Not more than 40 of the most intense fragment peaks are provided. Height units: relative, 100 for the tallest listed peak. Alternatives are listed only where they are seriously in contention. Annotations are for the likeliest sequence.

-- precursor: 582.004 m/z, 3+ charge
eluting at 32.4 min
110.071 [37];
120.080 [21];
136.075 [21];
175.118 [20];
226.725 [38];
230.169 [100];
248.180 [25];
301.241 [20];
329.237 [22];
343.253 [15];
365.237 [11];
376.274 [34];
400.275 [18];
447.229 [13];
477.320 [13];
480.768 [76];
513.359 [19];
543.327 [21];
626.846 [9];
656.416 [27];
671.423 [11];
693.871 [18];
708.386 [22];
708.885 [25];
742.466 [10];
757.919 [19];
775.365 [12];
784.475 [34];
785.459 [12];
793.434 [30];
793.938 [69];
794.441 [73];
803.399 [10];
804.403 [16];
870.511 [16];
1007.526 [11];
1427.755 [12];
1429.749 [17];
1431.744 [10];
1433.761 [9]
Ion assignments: nothing assigned
Rank 1: no reliable match

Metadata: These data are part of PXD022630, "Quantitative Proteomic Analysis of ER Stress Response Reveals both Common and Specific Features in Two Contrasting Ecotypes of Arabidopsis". organism=Arabidopsis thaliana. Recorded for this sample: material: whole seedlings. The sample was digested using trypsin. The peptide ions were fragmented by HCD; the mass spectrometer was Q Exactive.